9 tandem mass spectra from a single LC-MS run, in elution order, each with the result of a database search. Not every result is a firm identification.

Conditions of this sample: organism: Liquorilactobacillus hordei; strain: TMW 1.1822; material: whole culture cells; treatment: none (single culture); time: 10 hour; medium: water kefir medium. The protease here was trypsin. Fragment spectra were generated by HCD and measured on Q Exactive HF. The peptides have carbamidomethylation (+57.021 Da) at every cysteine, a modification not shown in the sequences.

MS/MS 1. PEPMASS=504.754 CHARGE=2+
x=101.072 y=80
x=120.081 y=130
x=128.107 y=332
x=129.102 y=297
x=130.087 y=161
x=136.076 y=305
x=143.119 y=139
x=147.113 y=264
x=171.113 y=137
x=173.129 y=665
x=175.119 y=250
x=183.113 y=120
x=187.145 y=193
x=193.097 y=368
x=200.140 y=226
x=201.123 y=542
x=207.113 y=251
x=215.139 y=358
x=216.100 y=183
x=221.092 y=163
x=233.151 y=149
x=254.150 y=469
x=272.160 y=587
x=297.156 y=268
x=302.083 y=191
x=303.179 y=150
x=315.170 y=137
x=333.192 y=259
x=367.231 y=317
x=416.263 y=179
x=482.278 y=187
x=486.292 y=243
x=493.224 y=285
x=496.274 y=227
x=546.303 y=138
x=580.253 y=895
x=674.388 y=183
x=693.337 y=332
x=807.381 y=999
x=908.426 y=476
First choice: VTNISCWK isolated at M+1 (prob. 0.99)
Peak annotations:
- y1, 147.113
- y2, 333.192
- y3, 493.224
- y4, 580.253
- y5, 693.337
- y6, 807.381
- y7, 908.426
- b2, 201.123
- b3, 315.170
- y1-H2O, 129.102
- y1-NH3, 130.087
- b2-H2O, 183.113
- b3-H2O, 297.156
- a2, 173.129
- internal TN, 216.100

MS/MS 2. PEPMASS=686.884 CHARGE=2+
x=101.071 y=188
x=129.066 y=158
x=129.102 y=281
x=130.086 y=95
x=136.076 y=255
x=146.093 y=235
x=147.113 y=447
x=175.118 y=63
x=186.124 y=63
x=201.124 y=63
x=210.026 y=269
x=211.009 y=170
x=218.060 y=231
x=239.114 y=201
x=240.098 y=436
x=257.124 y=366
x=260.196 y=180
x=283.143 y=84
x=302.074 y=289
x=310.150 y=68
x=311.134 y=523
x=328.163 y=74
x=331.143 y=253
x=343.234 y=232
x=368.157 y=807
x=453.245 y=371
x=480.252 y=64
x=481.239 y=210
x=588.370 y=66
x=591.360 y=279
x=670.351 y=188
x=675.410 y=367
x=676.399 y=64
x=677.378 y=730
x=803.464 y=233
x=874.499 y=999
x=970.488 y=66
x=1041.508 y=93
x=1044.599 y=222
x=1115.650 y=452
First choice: QQAGIAQSSQILK isolated at M+1 (prob. 0.99)
Peak annotations:
- y1, 147.113
- y2, 260.196
- y5, 588.370
- y6, 675.410
- y7, 803.464
- y8, 874.499
- y10, 1044.599
- y11, 1115.650
- b2, 257.124
- b3, 328.163
- y1-H2O, 129.102
- y1-NH3, 130.086
- b2-H2O, 239.114
- b2-NH3, 240.098
- b3-H2O, 310.150
- b3-NH3, 311.134
- b4-NH3, 368.157
- b5-H2O, 480.252
- b5-NH3, 481.239
- a1, 101.071
- parent-H2O^2+, 677.378
- internal AG, 129.066

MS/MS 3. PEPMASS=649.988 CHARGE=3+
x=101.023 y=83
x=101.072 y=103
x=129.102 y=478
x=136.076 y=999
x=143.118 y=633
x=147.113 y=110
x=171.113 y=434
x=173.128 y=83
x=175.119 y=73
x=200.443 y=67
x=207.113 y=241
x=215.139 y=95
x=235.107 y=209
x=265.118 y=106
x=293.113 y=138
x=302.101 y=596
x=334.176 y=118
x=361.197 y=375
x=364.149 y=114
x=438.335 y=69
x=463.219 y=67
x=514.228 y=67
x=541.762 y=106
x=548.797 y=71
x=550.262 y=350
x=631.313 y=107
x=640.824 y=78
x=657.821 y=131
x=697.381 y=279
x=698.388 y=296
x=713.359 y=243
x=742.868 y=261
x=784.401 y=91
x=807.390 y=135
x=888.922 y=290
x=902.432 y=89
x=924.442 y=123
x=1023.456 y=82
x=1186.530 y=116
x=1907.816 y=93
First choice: VAYEAVKADESAYQQFK isolated at M+1 (prob. 0.99)
Peak annotations:
- y1, 147.113
- y5, 713.359
- y6, 784.401
- y10, 1186.530
- y11^2+, 657.821
- y13^2+, 742.868
- y14^2+, 807.390
- y15^2+, 888.922
- y16^2+, 924.442
- b2, 171.113
- b3, 334.176
- b4, 463.219
- y1-H2O, 129.102
- a2, 143.118
- internal AY-CO, 207.113
- internal AY, 235.107
- internal YE-CO, 265.118
- internal YE, 293.113
- internal AYE, 364.149
- immonium Q, 101.072
- immonium Y, 136.076

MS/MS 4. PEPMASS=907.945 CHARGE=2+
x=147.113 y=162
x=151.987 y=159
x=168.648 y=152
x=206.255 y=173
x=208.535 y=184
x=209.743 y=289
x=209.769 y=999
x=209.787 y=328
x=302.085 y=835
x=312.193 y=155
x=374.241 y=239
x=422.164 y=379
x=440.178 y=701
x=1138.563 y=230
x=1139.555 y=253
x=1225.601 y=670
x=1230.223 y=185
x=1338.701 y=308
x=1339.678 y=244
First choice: EGSTTLSDGLNTYTAGVK isolated at M+1 (prob. 0.90)
Peak annotations:
- y1, 147.113
- y4, 374.241
- y11, 1138.563
- y12, 1225.601
- y13, 1338.701

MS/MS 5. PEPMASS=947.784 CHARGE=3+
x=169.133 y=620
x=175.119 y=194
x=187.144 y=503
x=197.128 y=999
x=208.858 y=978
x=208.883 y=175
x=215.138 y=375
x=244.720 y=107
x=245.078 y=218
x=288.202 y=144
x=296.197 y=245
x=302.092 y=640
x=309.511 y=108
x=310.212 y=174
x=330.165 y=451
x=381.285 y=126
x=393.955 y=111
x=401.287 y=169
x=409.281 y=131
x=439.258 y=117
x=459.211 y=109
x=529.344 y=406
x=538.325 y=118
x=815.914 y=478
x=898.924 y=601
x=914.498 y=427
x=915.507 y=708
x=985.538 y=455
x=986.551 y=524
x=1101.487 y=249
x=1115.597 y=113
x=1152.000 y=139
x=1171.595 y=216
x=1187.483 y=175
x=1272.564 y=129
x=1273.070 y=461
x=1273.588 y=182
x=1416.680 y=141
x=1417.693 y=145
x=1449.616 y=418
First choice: VPVIETGIGN(+0.98)CHIYVDQTADYEM(+15.99)AK isolated at M+1 (prob. 0.55); alternatively VPVIETGIGNCHIYVDQTADYEM(+15.99)AK isolated at M+2 (prob. 0.35)
Deamidation and a 13C precursor both add about 1 Da.
Peak annotations (best match):
- y10, 1187.483
- y12, 1449.616
- y19^2+, 1101.487
- y20^2+, 1152.000
- y22^2+, 1273.070
- b2, 197.128
- b3, 296.197
- b4, 409.281
- b5, 538.325
- a2, 169.133
- a4, 381.285
- internal PVI, 310.212
- internal PVIE, 439.258

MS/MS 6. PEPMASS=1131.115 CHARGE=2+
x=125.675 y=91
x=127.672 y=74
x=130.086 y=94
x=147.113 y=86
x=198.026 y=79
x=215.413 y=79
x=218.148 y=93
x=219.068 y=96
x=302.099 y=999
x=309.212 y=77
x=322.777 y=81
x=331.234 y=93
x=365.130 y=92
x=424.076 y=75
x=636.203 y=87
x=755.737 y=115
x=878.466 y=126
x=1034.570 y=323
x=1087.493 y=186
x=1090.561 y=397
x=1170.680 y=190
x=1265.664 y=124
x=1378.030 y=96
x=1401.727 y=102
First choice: TSIYGTVRPDPTLGQTIEIAK isolated at M+1 (prob. 0.90)
Peak annotations:
- y1, 147.113
- y2, 218.148
- y3, 331.234
- y11, 1170.680
- b8, 878.466
- b10, 1090.561
- b13, 1401.727
- y1-NH3, 130.086

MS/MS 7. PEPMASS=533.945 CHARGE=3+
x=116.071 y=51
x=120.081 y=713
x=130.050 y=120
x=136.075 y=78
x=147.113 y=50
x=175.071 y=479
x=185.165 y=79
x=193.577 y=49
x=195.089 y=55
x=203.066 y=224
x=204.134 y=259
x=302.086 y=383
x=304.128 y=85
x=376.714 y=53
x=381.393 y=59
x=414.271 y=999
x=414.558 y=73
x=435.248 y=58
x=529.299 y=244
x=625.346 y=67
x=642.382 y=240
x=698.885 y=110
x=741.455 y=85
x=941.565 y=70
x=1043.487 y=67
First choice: DSFNGHSLVIDPLGK isolated at M+1 (prob. 0.99)
Peak annotations:
- y1, 147.113
- y2, 204.134
- y4, 414.271
- y5, 529.299
- y6, 642.382
- y7, 741.455
- y9, 941.565
- y12^2+, 625.346
- y13^2+, 698.885
- b2, 203.066
- a2, 175.071
- internal GH, 195.089
- immonium F, 120.081

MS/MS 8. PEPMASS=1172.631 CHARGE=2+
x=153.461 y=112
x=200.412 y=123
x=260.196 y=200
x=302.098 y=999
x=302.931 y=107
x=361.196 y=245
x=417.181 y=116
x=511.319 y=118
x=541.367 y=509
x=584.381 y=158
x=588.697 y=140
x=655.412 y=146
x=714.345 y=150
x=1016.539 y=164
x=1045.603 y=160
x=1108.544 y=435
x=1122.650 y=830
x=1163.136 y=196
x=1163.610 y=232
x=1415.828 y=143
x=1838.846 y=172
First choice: ESQGAQIVDLEKYNLNPALIK isolated at M+1 (prob. 0.90)
Peak annotations:
- y2, 260.196
- y5, 541.367
- y6, 655.412
- y9, 1045.603
- y12, 1415.828
- b7, 714.345
- parent-H2O^2+, 1163.136
- parent-NH3^2+, 1163.610

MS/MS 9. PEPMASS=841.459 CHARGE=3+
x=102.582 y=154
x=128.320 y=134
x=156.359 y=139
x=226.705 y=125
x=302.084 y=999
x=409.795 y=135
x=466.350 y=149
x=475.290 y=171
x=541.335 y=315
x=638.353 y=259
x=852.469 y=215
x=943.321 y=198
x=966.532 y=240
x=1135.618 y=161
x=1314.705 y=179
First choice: KVAELPIFDATEIQNTIYSIQK isolated at M+1 (prob. 0.90)
Peak annotations:
- y4, 475.290
- y5, 638.353
- y8, 966.532
- b5, 541.335
- b12, 1314.705